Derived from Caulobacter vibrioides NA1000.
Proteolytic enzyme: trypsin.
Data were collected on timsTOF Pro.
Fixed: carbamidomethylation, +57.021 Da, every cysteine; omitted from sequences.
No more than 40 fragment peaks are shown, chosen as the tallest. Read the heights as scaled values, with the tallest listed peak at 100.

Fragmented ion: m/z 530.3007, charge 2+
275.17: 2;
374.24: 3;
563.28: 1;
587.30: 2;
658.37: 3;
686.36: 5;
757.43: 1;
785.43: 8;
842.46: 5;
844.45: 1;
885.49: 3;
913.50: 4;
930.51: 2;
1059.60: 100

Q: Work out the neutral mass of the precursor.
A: 1058.587 Da, from (m/z − 1.00728) × 2.

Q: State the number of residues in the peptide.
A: 10 residues in total.

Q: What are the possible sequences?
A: LREGMVVGAK
P(correct): 0.99

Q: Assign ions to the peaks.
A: 275.17 y_3 | 374.24 y_4 | 587.30 b_5 | 686.36 b_6 | 785.43 b_7 | 842.46 b_8 | 913.50 b_9 | 1059.60 precursor

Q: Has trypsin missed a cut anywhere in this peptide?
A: After R2; 1 in total.

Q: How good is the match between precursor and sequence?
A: -3.6 ppm, based on a calculated m/z of 530.3026.